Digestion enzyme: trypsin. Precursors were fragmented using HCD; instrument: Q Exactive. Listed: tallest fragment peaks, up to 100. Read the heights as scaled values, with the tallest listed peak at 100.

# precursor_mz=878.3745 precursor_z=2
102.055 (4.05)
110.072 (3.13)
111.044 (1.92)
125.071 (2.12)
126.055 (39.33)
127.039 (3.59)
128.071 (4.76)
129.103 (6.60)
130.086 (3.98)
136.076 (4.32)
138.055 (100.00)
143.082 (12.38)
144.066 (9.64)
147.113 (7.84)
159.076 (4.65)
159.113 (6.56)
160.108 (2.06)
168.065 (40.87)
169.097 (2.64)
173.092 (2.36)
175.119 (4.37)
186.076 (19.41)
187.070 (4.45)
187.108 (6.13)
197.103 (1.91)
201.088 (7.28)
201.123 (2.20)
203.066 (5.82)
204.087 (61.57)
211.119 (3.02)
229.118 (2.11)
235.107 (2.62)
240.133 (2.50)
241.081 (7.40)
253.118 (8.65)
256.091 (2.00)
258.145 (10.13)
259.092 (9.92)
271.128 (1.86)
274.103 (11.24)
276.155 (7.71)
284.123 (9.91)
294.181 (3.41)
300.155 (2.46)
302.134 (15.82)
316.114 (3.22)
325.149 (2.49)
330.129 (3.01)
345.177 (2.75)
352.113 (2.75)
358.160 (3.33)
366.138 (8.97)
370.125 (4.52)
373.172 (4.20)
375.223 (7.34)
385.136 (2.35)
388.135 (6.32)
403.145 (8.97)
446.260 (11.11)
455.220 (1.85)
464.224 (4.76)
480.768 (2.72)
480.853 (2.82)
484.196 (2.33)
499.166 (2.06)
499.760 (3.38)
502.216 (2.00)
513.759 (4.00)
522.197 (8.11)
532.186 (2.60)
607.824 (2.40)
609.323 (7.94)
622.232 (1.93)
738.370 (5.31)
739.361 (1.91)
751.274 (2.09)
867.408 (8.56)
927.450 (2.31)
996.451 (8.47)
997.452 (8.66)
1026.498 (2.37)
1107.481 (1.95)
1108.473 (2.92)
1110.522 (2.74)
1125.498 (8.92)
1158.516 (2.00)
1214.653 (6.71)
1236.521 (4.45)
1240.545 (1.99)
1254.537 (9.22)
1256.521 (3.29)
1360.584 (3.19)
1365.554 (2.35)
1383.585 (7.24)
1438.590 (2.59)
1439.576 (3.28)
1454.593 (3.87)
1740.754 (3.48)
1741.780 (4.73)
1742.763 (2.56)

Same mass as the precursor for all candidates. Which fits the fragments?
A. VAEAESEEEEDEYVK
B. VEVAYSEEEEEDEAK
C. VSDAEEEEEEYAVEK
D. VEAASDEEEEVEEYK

C
Matched fragment ions of the b and y series: 3 for A, 2 for B, 15 for C and 3 for D.

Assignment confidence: 0.99
Annotation:
m/z 102.06: imm(E)
m/z 129.10: y1-H2O
m/z 130.09: y1-NH3
m/z 136.08: imm(Y)
m/z 147.11: y1
m/z 159.11: a2
m/z 169.10: b2-H2O
m/z 187.11: b2
m/z 256.09: int. SDA-H2O
m/z 258.15: y2-H2O
m/z 274.10: int. SDA
m/z 276.16: y2
m/z 284.12: b3-H2O
m/z 300.16: int. AVE
m/z 302.13: b3
m/z 316.11: int. DAE
m/z 330.13: int. AEE
m/z 345.18: a4
m/z 370.13: int. EEE-H2O
m/z 373.17: b4
m/z 375.22: y3
m/z 388.14: int. EEE
m/z 403.15: int. SDAE
m/z 446.26: y4
m/z 502.22: b5
m/z 609.32: y5
m/z 738.37: y6
m/z 867.41: y7
m/z 996.45: y8
m/z 997.45: y8 isotope
m/z 1107.48: y9-H2O
m/z 1108.47: y9-NH3
m/z 1125.50: y9
m/z 1236.52: y10-H2O
m/z 1254.54: y10
m/z 1383.59: y11